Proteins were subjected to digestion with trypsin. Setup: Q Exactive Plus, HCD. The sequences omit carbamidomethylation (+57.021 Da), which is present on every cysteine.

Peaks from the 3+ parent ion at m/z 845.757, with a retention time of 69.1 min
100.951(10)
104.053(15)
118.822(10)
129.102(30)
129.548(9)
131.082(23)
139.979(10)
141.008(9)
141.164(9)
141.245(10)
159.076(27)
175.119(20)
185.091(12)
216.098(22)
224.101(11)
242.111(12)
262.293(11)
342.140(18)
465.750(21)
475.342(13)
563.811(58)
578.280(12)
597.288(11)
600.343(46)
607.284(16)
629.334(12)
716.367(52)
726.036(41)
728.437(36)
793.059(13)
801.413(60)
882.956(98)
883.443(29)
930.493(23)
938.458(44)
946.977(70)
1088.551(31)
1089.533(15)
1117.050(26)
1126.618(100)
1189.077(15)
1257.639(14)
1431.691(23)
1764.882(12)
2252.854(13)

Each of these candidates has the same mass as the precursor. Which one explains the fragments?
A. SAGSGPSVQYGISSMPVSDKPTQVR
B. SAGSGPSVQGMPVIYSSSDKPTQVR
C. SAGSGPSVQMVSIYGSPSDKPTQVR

SAGSGPSVQYGISSMPVSDKPTQVR, listed as A. Matched b and y ions: 19 for A, 14 for B and 13 for C.

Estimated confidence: secure
Fragment annotation: 175.119 y1 +R | 600.343 y5 | 728.437 y6 +K | 930.493 y8 +SD | 465.750 y8^2 | 1126.618 y10 +PV | 563.811 y10^2 | 1257.639 y11 +M | 629.334 y11^2 | 716.367 y13^2 +SS | 801.413 y15^2 +GI | 1764.882 y16 +Y | 882.956 y16^2 | 946.977 y17^2 +Q | 1088.551 y20^2 +PSV | 1117.050 y21^2 +G | 1189.077 y23^2 +GS | 793.059 y23^3 | 159.076 b2 +SA | 216.098 b3 +G | 938.458 y17-NH3^2 | 342.140 b5-H2O | 131.082 a2 | 185.091 int(PS) | 224.101 int(SGP-H2O) | 242.111 int(SGP) | 104.053 immonium M